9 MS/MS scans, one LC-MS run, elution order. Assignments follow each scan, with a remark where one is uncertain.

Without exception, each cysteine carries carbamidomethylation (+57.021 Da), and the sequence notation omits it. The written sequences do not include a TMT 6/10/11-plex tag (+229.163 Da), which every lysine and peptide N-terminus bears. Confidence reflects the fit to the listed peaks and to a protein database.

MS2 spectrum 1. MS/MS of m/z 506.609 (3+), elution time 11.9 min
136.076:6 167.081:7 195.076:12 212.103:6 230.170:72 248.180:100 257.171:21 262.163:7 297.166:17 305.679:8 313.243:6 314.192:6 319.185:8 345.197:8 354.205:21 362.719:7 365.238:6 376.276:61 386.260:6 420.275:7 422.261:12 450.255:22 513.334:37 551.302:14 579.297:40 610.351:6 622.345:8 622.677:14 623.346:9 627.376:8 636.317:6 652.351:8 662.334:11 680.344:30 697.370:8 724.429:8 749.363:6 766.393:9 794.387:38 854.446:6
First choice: GYETNPNHK - secure
Explained intensity: 65%
Fragment matches:
136.08: imm. Y
212.10: internal NP
230.17: whole tag
257.17: y2++
305.68: y3-NH3++
314.19: y3++
354.21: y4-NH3++
362.72: y4++
376.28: y1
422.26: a2
450.26: b2
513.33: y2
551.30: a3
579.30: b3
610.35: y3-NH3
627.38: y3
652.35: a4
662.33: b4-H2O
680.34: b4
724.43: y4
766.39: a5
794.39: b5

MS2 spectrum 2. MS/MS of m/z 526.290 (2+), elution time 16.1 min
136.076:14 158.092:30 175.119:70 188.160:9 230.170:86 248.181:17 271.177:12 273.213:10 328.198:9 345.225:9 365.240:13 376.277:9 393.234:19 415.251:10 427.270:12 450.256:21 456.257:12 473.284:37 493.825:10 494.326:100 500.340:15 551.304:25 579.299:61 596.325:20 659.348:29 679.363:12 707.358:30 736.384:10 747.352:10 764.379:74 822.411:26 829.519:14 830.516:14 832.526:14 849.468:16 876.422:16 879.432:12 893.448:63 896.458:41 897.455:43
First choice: YGEQGLR - secure
Explained intensity: 55%
Protein's organism: Rattus norvegicus
Fragment matches:
136.08: imm. Y
158.09: y1-NH3
175.12: y1
230.17: whole tag
271.18: y2-NH3
328.20: y3-NH3
345.23: y3
365.24: a1
393.23: b1
450.26: b2
456.26: y4-NH3
473.28: y4
551.30: a3
579.30: b3
659.35: y6
679.36: a4
707.36: b4
736.38: a5
747.35: b5-NH3
764.38: b5

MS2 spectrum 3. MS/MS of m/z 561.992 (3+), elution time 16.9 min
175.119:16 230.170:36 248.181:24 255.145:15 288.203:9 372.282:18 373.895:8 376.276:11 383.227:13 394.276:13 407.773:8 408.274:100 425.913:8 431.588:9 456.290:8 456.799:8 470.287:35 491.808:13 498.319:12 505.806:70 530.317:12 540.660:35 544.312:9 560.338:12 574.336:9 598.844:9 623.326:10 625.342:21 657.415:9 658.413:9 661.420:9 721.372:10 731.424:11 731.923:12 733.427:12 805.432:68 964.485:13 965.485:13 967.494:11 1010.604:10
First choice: IKDPM[Oxidation]PQGAPR - probable
Explained intensity: 42%
Fragment matches:
175.12: y1
230.17: whole tag
255.15: y2-NH3
408.27: b3++
456.80: b4++
530.32: b5++
540.66: precursor-CH4SO+++
625.34: y6
805.43: y8-CH4SO

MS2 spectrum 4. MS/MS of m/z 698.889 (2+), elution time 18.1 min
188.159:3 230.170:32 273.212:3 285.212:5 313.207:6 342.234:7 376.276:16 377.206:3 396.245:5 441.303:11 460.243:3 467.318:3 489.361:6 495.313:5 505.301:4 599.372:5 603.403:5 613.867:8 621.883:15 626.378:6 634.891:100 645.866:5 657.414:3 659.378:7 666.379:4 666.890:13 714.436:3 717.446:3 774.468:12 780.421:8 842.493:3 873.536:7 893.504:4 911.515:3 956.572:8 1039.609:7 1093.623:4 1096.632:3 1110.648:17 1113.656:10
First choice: M[Oxidation]M[Oxidation]VGNNLK - probable
Explained intensity: 29%
Fragment matches:
230.17: whole tag
376.28: y1
377.21: b1
460.24: b2-CH4SO
489.36: y2
603.40: y3
666.89: precursor-CH4SO++
717.45: y4
774.47: y5
873.54: y6
956.57: y7-CH4SO

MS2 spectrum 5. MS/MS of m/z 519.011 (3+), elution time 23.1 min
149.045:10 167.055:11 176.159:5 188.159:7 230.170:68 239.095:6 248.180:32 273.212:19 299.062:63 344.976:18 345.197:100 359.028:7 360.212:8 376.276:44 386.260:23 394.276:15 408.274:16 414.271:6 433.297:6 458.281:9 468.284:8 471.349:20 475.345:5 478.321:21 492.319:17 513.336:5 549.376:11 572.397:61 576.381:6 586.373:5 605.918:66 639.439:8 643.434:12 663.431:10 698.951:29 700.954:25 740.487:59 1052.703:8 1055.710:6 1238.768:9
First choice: KVEPPAVK - uncertain or KVEPAPVK - uncertain
These differ by one swap of neighbours.
Fragment matches, taking the likeliest candidate:
230.17: whole tag
376.28: y1
408.27: b3++
475.35: y2
513.34: precursor-NH3+++
643.43: y4
740.49: y5

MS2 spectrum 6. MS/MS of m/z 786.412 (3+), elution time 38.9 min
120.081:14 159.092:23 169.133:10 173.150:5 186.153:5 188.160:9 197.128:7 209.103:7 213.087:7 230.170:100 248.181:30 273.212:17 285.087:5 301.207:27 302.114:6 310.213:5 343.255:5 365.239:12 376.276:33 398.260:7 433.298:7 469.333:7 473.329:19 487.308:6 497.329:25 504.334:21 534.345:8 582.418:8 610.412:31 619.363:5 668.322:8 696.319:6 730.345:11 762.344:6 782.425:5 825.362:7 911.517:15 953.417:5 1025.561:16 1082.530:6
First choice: APVIWDNIHANDYDQK - secure
Explained intensity: 70%
Fragment matches:
159.09: imm. W
169.13: internal PV-CO
197.13: internal PV
209.10: internal HA
230.17: whole tag
273.21: a1
301.21: b1
302.11: internal WD
310.21: internal PVI
376.28: y1
398.26: b2
469.33: a3
487.31: y2-NH3
497.33: b3
504.33: y2
582.42: a4
610.41: b4
619.36: y3
782.43: y4
911.52: b6
1025.56: b7
1082.53: y7

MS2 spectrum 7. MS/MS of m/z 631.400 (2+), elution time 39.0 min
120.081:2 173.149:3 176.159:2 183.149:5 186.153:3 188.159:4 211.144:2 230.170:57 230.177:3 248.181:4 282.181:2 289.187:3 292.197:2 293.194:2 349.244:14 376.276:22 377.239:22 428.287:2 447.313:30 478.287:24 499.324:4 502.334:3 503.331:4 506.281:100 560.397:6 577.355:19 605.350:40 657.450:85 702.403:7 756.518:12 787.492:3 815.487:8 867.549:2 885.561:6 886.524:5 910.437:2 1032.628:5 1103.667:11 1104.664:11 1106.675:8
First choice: FEVPIAK - secure
Explained intensity: 86%
Protein's organism: Rattus norvegicus
Fragment matches:
120.08: imm. F
183.15: internal PI-CO
211.14: internal PI
230.17: whole tag
282.18: internal PIA
349.24: a1
376.28: y1
377.24: b1
447.31: y2
478.29: a2
506.28: b2
560.40: y3
577.36: a3
605.35: b3
657.45: y4
702.40: b4
756.52: y5
787.49: a5
815.49: b5
867.55: y6-H2O
885.56: y6
886.52: b6

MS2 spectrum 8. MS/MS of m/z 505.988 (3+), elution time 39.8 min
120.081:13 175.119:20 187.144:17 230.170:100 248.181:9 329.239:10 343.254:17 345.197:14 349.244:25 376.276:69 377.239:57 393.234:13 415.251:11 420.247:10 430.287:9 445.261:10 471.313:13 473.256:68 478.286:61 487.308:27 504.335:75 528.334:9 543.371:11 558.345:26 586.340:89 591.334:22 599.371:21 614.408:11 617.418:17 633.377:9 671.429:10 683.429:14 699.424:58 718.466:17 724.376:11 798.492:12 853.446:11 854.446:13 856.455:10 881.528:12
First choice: DQLLVTIQK - secure
Explained intensity: 59%
Fragment matches:
230.17: whole tag
345.20: b1
376.28: y1
445.26: a2
473.26: b2
487.31: y2-NH3
504.34: y2
558.35: a3
586.34: b3
617.42: y3
671.43: a4
699.42: b4
718.47: y4
798.49: b5
881.53: b6-H2O

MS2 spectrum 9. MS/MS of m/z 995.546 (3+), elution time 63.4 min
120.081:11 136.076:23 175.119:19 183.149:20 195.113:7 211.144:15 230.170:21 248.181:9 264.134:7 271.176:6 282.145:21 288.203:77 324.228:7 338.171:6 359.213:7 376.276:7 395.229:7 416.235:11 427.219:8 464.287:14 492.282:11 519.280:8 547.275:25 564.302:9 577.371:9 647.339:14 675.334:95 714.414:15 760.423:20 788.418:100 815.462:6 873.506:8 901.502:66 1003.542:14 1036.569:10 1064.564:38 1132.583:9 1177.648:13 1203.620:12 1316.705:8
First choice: EGMQLIYLPPSPLLAESTTPITDIR - secure
Explained intensity: 92%
Protein's organism: Rattus norvegicus
Fragment matches:
136.08: imm. Y
175.12: y1
183.15: internal LP-CO
195.11: internal PP
211.14: internal LP
230.17: whole tag
264.13: internal PPS-H2O
271.18: y2-NH3
282.15: internal PPS
288.20: y2
324.23: internal PLL
359.21: b1
395.23: internal LPPS
416.24: b2
427.22: internal PITD
492.28: internal PPSPL
519.28: a3
547.28: b3
647.34: a4
675.33: b4
714.41: y6
760.42: a5
788.42: b5
815.46: y7
873.51: a6
901.50: b6
1003.54: y9
1036.57: a7
1064.56: b7
1132.58: y10
1177.65: b8
1203.62: y11
1316.71: y12

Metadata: The sample originates from Rattus norvegicus. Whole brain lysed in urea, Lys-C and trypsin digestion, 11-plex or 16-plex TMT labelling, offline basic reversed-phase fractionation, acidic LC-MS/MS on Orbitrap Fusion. Sample details: material: whole brain. Proteins were proteolysed with trypsin. MS instrument: Orbitrap Fusion | fragmentation: HCD.